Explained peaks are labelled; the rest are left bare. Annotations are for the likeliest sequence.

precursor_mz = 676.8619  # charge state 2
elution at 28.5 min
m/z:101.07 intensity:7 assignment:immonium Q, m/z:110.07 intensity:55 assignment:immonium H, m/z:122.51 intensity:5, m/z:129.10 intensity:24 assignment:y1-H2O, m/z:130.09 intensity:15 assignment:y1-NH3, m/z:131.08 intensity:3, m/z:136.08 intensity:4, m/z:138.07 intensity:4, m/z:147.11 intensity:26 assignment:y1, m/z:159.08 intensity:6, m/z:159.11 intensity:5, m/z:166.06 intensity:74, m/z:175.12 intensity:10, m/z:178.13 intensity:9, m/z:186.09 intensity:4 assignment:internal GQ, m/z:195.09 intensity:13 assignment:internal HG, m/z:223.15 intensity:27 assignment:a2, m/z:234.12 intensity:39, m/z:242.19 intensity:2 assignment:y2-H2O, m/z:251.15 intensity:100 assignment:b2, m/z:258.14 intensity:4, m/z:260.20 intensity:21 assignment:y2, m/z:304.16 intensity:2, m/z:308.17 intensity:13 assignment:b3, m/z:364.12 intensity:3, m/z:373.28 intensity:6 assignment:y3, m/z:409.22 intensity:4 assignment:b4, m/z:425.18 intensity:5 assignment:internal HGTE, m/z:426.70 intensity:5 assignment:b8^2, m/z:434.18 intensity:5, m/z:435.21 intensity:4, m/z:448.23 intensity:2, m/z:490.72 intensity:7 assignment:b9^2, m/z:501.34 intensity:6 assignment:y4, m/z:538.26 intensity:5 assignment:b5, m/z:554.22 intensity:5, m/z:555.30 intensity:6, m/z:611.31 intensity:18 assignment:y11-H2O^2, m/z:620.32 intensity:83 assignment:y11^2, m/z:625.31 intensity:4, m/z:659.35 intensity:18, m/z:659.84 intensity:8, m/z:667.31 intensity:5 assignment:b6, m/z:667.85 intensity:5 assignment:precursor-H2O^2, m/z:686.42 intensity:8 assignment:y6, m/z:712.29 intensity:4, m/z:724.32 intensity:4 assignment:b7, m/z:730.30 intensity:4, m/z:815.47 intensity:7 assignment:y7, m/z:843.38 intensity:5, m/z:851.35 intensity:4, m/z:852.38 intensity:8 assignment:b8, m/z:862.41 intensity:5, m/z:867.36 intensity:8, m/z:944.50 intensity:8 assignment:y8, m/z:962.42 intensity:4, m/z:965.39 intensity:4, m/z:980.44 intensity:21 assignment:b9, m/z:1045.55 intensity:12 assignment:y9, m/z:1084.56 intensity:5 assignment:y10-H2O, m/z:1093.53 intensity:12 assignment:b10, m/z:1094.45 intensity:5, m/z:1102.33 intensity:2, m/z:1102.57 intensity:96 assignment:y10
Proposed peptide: IHGTEEGQQILK (near certain, 99%)
Chemical formula: C58H97N17O20; Monoisotopic mass: 1351.7096 Da; Matched intensity: 71%; Backbone bonds with an ion: 11 of 11; Neutral mass: 1351.709 Da
Probable co-eluting peptide: SAVENC[+57.0215]QDSWR, 2+, precursor 676.29. Ions: b2 159.08; y1 175.12; b3 258.14; y3 448.23; y6 851.35; y7 965.39

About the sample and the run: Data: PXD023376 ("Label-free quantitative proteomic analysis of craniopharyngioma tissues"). The origin of the sample is Homo sapiens. Sample conditions: material: tumor tissue; clinical group: adamantinomatous craniopharyngioma. Enzyme used for proteolysis: trypsin. Acquisition details: instrument Q Exactive Plus, fragmentation HCD.